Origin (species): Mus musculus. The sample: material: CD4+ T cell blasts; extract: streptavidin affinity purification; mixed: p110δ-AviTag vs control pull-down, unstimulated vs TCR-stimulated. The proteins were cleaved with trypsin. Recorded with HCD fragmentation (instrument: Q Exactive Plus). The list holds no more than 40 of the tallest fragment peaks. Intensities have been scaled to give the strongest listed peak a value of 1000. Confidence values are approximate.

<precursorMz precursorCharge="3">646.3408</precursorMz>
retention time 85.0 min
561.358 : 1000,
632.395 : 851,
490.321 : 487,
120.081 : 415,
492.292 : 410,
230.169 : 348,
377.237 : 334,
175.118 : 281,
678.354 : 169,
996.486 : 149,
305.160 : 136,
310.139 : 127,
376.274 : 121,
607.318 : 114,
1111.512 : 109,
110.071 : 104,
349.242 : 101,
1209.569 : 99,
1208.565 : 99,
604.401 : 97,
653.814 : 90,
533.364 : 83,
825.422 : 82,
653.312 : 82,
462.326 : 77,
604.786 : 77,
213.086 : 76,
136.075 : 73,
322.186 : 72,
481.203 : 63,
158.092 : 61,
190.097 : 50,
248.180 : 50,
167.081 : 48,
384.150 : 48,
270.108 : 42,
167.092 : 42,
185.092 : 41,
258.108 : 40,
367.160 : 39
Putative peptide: (tmt)-FLAAPPN(deam)GNFADAVFR
Confidence: secure, 99%
Modifications: a TMT 6/10/11-plex tag on the N-terminus and deamidation on N7
Elemental formula: C88[13C]4H134N21[15N]O24
Error: -2.1 ppm
Cleavages seen: 13 of 15
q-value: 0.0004
Organism: Mus musculus
Annotated peaks:
- 120.081: immonium F
- 158.092: y1-NH3
- 175.118: y1
- 185.092: int(PN(deam)-CO)
- 213.086: int(PN(deam))
- 230.169: cleaved tag
- 258.108: int(ADA)
- 270.108: int(PN(deam)G)
- 305.160: y2-NH3
- 310.139: int(PPN(deam))
- 322.186: y2
- 349.242: a1
- 367.160: int(PPN(deam)G)
- 377.237: b1
- 384.150: int(PN(deam)GN)
- 462.326: a2
- 481.203: int(PPN(deam)GN)
- 490.321: b2
- 492.292: y4
- 533.364: a3
- 561.358: b3
- 604.401: a4
- 604.786: y11^2+
- 607.318: y5
- 632.395: b4
- 653.312: y12^2+
- 653.814: y12^2+ 13C
- 678.354: y6
- 825.422: y7
- 996.486: y9
- 1111.512: y10
- 1208.565: y11
- 1209.569: y11 13C